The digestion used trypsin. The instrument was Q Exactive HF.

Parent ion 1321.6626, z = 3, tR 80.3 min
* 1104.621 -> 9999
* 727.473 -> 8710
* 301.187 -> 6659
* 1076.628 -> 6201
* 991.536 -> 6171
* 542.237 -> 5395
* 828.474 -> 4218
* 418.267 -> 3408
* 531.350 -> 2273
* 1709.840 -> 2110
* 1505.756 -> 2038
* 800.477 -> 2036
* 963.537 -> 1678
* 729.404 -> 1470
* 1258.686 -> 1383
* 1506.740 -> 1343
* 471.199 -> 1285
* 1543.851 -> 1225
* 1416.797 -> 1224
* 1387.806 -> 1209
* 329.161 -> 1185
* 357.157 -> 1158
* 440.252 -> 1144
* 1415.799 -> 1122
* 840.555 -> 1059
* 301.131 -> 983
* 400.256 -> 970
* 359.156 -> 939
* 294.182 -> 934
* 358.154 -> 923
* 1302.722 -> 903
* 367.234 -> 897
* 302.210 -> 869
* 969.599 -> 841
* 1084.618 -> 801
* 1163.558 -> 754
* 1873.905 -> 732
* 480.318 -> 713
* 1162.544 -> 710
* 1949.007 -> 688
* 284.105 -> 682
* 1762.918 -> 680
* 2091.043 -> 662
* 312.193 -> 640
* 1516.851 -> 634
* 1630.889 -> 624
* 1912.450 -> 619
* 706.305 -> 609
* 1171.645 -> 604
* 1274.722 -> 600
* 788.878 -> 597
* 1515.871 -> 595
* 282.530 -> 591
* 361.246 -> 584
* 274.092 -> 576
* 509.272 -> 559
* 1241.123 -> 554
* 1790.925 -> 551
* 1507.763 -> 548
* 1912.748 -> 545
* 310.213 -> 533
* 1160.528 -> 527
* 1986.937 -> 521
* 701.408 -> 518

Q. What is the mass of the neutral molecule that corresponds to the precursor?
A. Taking the proton mass 1.00728 off the m/z and then multiplying by 3 gives 3961.966 Da.

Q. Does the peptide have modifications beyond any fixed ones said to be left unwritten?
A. Yes, it is modified: carbamidomethylation on C15 and carbamidomethylation on C22.

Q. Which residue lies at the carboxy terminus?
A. It is lysine (K).

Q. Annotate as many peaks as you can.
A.
361.246 y3
418.267 y4
531.350 y5
727.473 y7
840.555 y8
969.599 y9
1084.618 y10
1171.645 y11
1258.686 y12
1505.756 y14
1709.840 y16
1986.937 y18
729.404 b6
828.474 b7
991.536 b8
1104.621 b9
1302.722 b11
1415.799 b12
1543.851 b13
1630.889 b14
1790.925 b15
2091.043 b17
400.256 y4-18
701.408 a6
800.477 a7
963.537 a8
1076.628 a9
1274.722 a11
1387.806 a12
1515.871 a13
294.182 LPT-18 internal
301.131 WN internal
310.213 LPV internal
312.193 LPT internal
367.234 PVLG internal
440.252 PTIQ internal
480.318 PVLGL internal
1416.797 b12 isotope

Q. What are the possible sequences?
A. {"RVSWSLVYLPTIQSC(+57.02)WNYGFSC(+57.02)SSDELPVLGLTK": "99%"}

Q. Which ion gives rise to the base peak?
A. m/z 1104.621 is due to b9, that is, the first 9 residues (RVSWSLVYL), charge 1+.

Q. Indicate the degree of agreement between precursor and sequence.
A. Since the calculated m/z is 1321.6534, the error works out to +7.0 ppm.

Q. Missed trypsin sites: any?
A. 1, C-terminal to R1.